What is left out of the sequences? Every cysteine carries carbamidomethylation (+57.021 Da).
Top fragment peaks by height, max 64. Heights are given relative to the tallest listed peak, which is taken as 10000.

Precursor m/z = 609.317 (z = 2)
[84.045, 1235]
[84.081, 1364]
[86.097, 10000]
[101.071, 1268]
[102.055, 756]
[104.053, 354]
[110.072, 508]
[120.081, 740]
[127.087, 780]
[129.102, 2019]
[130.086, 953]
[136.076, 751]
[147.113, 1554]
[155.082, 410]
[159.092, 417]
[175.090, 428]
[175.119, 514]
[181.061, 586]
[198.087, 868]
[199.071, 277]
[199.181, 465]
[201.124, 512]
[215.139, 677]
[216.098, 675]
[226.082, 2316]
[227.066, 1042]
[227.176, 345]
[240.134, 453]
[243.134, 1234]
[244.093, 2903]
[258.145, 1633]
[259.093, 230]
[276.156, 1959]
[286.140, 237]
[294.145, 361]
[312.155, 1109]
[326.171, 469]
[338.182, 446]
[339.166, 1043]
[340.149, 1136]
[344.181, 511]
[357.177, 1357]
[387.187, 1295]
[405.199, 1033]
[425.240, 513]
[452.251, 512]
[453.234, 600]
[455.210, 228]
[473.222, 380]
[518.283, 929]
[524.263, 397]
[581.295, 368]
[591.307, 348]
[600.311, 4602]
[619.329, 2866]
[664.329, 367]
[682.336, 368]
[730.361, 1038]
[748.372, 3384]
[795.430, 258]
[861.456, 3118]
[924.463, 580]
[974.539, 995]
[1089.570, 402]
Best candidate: QDILETLEEK
Estimated probability: 99%
Modified residues: none
Elemental formula: C52H88N12O21
Bond coverage: 9 of 9
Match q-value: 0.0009
From protein: Large ribosomal subunit protein uL13 (NEMVEDRAFT_v1g188032, A7SBZ8)
Taxon: Nematostella vectensis
Order not shown by the fragments: none
Peak labels: {"86.097": "immonium L/I", "600.311": "prec-H2O++", "748.372": "y6", "861.456": "y7", "244.093": "b2", "619.329": "y5", "226.082": "b2-H2O", "129.102": "y1-H2O", "276.156": "y2", "258.145": "y2-H2O", "147.113": "y1", "84.081": "immonium K-NH3", "357.177": "b3", "387.187": "y3-H2O", "101.071": "a1", "84.045": "immonium E-H2O", "243.134": "internal LE", "340.149": "b3-NH3", "339.166": "b3-H2O", "227.066": "b2-NH3", "730.361": "y6-H2O", "405.199": "y3", "974.539": "y8", "130.086": "y1-NH3", "518.283": "y4", "102.055": "immonium E", "215.139": "internal TL", "216.098": "a2", "453.234": "b4-NH3", "924.463": "b8-H2O", "452.251": "b4-H2O", "344.181": "internal LET", "326.171": "internal LET-H2O", "199.181": "internal IL-CO", "1089.570": "y9", "473.222": "internal ETLE", "581.295": "b5-H2O", "682.336": "b6-H2O", "227.176": "internal IL", "795.430": "b7-H2O", "259.093": "internal EE"}

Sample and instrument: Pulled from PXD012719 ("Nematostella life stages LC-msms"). The sample comes from Nematostella vectensis. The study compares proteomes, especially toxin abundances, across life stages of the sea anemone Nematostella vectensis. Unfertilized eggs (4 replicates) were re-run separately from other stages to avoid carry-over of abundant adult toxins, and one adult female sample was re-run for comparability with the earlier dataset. The peptides come from proteins digested with trypsin. Data were collected with HCD fragmentation on Q Exactive.